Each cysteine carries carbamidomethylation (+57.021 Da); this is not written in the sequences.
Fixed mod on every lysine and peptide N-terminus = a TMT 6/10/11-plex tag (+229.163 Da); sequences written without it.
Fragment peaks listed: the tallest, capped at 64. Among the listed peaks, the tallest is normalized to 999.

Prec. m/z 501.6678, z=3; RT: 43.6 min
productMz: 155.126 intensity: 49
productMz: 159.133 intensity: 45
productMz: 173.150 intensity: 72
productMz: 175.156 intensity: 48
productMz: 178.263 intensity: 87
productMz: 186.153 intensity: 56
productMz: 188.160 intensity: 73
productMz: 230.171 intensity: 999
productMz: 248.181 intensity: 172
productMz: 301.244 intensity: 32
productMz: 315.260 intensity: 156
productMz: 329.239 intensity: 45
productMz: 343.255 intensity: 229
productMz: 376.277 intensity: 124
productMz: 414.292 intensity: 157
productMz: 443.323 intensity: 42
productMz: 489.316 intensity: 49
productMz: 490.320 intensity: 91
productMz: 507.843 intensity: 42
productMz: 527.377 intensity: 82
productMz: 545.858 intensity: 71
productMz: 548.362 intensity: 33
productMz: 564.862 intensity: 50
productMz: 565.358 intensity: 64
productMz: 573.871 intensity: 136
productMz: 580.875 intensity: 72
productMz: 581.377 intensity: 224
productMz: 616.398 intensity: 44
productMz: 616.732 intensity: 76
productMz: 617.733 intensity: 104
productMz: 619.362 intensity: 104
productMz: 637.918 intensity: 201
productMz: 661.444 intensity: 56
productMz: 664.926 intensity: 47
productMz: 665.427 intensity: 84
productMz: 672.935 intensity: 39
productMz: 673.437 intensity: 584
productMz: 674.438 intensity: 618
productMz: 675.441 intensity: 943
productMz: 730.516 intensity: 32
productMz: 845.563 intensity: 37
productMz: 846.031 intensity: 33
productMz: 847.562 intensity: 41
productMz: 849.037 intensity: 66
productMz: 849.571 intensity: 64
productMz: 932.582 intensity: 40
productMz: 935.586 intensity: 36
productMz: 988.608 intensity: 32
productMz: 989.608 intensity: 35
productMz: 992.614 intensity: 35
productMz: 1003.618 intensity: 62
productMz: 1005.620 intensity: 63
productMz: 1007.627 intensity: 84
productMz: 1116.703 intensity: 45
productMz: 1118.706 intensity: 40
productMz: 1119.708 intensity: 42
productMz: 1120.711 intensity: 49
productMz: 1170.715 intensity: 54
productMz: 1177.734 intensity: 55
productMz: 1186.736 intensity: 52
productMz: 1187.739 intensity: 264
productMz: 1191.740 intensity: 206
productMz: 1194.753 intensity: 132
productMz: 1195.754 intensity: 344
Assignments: 230.171 (cleaved tag), 343.255 (b1), 414.292 (b2), 315.260 (a1), 376.277 (y1), 619.362 (y3), 490.320 (y2), 527.377 (b3), 580.875 (y6 2+)
Top hit: LALKENK
Posterior probability: 90%
Alternatives: none in contention
Chemical formula: C60[13C]12H126N13[15N]3O17; Error: +1.0 ppm; Cleavages seen: 6 of 6; Observed mass: 1501.982 Da; Residues whose order the peaks leave open: none

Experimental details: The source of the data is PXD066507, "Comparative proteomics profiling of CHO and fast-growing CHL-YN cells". Source species: Cricetulus griseus. Sample conditions: tmt channels: CHO-K1-IgG cells, CHL-YN-IgG cells, lung tissue (triplicates); fraction: 24. The proteins underwent trypsin digestion. Acquisition: HCD on Orbitrap Fusion Lumos.